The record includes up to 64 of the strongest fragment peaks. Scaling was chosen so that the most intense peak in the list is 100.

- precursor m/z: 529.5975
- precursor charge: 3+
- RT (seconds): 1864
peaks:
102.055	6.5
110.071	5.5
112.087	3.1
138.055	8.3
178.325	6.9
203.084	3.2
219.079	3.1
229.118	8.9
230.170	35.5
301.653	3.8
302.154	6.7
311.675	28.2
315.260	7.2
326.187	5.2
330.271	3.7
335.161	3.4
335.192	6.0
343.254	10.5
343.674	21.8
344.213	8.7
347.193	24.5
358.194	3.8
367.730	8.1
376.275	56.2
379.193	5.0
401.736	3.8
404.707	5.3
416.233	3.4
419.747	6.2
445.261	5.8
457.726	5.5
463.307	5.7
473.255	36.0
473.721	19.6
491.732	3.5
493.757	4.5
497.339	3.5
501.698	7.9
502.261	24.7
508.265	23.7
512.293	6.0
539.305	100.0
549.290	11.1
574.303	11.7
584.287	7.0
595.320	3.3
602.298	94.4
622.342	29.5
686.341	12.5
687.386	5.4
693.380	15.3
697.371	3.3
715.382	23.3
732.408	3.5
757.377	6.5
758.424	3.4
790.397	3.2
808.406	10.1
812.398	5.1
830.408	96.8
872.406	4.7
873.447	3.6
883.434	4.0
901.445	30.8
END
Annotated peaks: 376.275 [y_1 +K(+229.16)], 539.305 [y_2 +M(+31.99)], 686.341 [y_3 +M(+15.99)], 343.674 [y_3++], 757.377 [y_4 +A], 379.193 [y_4++], 872.406 [y_5 +D], 344.213 [b_1 +(+229.16)-N], 473.255 [b_2 +E], 602.298 [b_3 +E], 715.382 [b_4 +L], 830.408 [b_5 +D], 901.445 [b_6 +A], 622.342 [y_3-CH4SO], 311.675 [y_3-CH4SO++], 335.161 [y_3-NH3++], 693.380 [y_4-CH4SO], 347.193 [y_4-CH4SO++], 808.406 [y_5-CH4SO], 584.287 [b_3-H2O], 697.371 [b_4-H2O], 812.398 [b_5-H2O], 883.434 [b_6-H2O], 445.261 [a_2], 574.303 [a_3], 687.386 [a_4], 873.447 [a_6], 508.265 [parent-CH4SO+++], 219.079 [int. AM(+15.99)], 229.118 [int. LD], 102.055 [imm E], 230.170 [tag ion]
Top hit: (+229.16)-NEELDAM(+15.99)M(+31.99)K(+229.16) - good, 90%
Mods: a TMT 6/10/11-plex tag on the N-terminus, oxidation on M7, dioxidation on M8 and a TMT 6/10/11-plex tag on K9; Chemical formula: C59[13C]8H113N13[15N]2O24S2; Share of listed intensity explained: 78%; Cleavages seen: 8 of 8; Order not shown by the fragments: none

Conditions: Species sampled: Mus musculus. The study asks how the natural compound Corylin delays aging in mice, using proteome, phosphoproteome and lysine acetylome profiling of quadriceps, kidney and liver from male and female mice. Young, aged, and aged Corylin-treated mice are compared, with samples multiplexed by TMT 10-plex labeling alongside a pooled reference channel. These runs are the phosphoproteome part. Sample details: strain: C57BL/6J; material: quadriceps muscle; extract: TiO2 phosphopeptide enrichment (acetyl-lysine flow-through); sex: female; mixed groups: young, aged, aged + Corylin, pooled reference. Protease: trypsin. The instrument in this experiment was Orbitrap Fusion Lumos.